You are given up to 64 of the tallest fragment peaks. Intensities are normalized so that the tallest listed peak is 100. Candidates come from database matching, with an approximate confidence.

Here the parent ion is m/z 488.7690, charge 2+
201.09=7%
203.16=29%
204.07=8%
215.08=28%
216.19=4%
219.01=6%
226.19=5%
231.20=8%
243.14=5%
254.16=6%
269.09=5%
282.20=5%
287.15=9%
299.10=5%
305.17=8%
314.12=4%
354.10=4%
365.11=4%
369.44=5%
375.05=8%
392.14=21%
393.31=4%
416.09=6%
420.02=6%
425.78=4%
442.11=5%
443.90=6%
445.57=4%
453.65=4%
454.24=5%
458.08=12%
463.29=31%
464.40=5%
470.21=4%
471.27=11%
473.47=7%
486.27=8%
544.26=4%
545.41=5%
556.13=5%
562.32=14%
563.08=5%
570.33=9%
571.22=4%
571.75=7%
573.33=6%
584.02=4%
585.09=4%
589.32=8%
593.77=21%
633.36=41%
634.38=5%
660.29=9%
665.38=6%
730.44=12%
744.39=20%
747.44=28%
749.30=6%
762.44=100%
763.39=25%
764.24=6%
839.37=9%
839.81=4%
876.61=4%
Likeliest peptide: TLEAVASTGK
Chance of being right: 0.99
Mods: none
Intensity explained: 48%
Backbone bonds with an ion: 6 of 9
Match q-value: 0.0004
Precursor neutral mass: 975.523 Da
Stretches of unproven order: T1-L2, T8-K10
Ion assignments:
201.09=7% = n/a
203.16=29% = n/a
204.07=8% = n/a
215.08=28% = b(2)
216.19=4% = n/a
219.01=6% = n/a
226.19=5% = n/a
231.20=8% = n/a
243.14=5% = n/a
254.16=6% = n/a
269.09=5% = n/a
282.20=5% = n/a
287.15=9% = y(3)-18
299.10=5% = n/a
305.17=8% = y(3)
314.12=4% = n/a
354.10=4% = n/a
365.11=4% = n/a
369.44=5% = n/a
375.05=8% = n/a
392.14=21% = y(4)
393.31=4% = y(4) isotope
416.09=6% = n/a
420.02=6% = n/a
425.78=4% = n/a
442.11=5% = n/a
443.90=6% = n/a
445.57=4% = n/a
453.65=4% = n/a
454.24=5% = n/a
458.08=12% = n/a
463.29=31% = y(5)
464.40=5% = y(5) isotope
470.21=4% = n/a
471.27=11% = n/a
473.47=7% = n/a
486.27=8% = a(5)
544.26=4% = y(6)-18
545.41=5% = n/a
556.13=5% = n/a
562.32=14% = y(6)
563.08=5% = n/a
570.33=9% = n/a
571.22=4% = n/a
571.75=7% = n/a
573.33=6% = n/a
584.02=4% = n/a
585.09=4% = n/a
589.32=8% = n/a
593.77=21% = n/a
633.36=41% = y(7)
634.38=5% = y(7) isotope
660.29=9% = n/a
665.38=6% = n/a
730.44=12% = n/a
744.39=20% = y(8)-18
747.44=28% = n/a
749.30=6% = n/a
762.44=100% = y(8)
763.39=25% = y(8) isotope
764.24=6% = n/a
839.37=9% = n/a
839.81=4% = n/a
876.61=4% = n/a

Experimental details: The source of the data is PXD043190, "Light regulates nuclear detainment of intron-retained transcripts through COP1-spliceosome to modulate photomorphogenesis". Sample source (organism): Arabidopsis thaliana. Recorded for this sample: genotype: DCS6 overexpression (YFP tag); treatment: immunoprecipitation bait DCS6 (YFP tag). Digestion was done with trypsin. Instrument and fragmentation method: Orbitrap Fusion, HCD. Fragment tolerance: 0.5 m/z.